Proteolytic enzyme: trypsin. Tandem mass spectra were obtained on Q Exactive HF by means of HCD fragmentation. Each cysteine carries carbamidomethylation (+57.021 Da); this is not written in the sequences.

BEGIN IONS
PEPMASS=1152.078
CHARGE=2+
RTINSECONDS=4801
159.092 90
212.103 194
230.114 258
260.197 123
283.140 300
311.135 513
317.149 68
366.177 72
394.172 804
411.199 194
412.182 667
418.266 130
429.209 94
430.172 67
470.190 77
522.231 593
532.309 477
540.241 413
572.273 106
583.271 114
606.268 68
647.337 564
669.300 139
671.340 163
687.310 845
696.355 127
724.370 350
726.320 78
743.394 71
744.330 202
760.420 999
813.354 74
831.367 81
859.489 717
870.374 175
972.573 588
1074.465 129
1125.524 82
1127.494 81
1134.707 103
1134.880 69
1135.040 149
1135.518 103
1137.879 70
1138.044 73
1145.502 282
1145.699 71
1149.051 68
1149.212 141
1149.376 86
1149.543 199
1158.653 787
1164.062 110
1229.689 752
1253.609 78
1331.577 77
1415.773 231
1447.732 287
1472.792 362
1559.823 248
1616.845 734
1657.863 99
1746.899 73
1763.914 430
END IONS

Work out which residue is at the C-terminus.
Lysine, symbol K.

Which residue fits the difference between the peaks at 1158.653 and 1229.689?
Between the peaks lies a gap of 71.036, matching alanine (A), for which the residue mass is 71.037.

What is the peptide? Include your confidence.
[Gln->pyro-Glu]-QAGATQFGSGWAWLVLDNGTLK, probability 99%

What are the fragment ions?
y2 +LK at 260.197, y4 +GT at 418.266, y5 +N at 532.309, y6 +D at 647.337, y7 +L at 760.420, y8 +V at 859.489, y9 +L at 972.573, y10 +W at 1158.653, y11 +A at 1229.689, y12 +W at 1415.773, y13 +G at 1472.792, y14 +S at 1559.823, y15 +G at 1616.845, y16 +F at 1763.914, b4 at 311.135, b5 +T at 412.182, b6 +Q at 540.241, b7 +F at 687.310, b8 +G at 744.330, b9 +S at 831.367, b11 +GW at 1074.465, b12 +A at 1145.502, b13 +W at 1331.577, y7-NH3 at 743.394, y16-NH3 at 1746.899, b5-H2O at 394.172, b6-H2O at 522.231, b7-H2O at 669.300, b8-H2O at 726.320, b9-H2O at 813.354, b10-H2O at 870.374, b12-H2O at 1127.494, a3 at 212.103, a4 at 283.140, internal-TQ at 230.114, Imm-W at 159.092

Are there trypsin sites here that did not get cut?
None were missed.